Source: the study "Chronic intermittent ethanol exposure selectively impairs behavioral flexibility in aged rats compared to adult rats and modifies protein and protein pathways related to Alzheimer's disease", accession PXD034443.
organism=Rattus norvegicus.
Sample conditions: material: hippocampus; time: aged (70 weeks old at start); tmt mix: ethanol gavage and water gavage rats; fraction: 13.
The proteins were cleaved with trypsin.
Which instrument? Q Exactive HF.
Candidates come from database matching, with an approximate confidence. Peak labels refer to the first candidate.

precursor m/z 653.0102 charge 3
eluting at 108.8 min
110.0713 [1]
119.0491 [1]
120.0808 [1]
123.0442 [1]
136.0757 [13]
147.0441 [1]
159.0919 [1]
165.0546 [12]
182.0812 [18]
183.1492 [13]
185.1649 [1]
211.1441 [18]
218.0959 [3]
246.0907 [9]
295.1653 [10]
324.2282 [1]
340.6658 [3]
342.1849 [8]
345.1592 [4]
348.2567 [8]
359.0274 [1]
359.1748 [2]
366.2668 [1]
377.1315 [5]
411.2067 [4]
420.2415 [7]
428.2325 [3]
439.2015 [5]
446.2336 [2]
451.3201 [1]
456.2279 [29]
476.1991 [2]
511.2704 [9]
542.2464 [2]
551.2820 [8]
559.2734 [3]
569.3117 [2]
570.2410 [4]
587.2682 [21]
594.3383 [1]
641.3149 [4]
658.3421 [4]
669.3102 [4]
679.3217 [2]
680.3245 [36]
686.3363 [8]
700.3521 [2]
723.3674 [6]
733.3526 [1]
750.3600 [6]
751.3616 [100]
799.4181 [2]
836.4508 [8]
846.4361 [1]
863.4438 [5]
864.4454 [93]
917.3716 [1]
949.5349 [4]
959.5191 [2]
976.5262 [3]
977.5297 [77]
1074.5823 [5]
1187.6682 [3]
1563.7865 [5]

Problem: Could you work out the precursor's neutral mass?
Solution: Computed: 1956.009 Da. Method: (m/z − 1.00728) × 3.

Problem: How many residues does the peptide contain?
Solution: Number of residues: 14.

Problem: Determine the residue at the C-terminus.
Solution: That is tyrosine (Y).

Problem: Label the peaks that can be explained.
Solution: 182.08 y1; 295.17 y2; 420.24 b1; 551.28 b2; 680.32 b3; 751.36 b4; 864.45 b5; 977.53 b6; 1074.58 b7; 1187.67 b8; 1563.79 b11; 733.35 b4-18; 846.44 b5-18; 959.52 b6-18; 723.37 a4; 836.45 a5; 949.53 a6; 183.15 LP-28 internal; 211.14 LP internal; 218.10 MN-28 internal; 246.09 MN internal; 324.23 LLP internal; 342.18 PLM internal; 345.16 NMV internal; 359.17 LMN internal; 377.13 MNM internal; 456.23 PLMN internal; 476.20 MNMV internal; 587.27 PLMNM internal; 686.34 PLMNMV internal; 136.08 imm(Y)

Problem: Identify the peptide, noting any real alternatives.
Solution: (+304.21)-DMEALLPLMNMVIY (near certain, 99%)

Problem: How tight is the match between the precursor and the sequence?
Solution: The calculated m/z comes out at 653.0104, for an error of -0.4 ppm.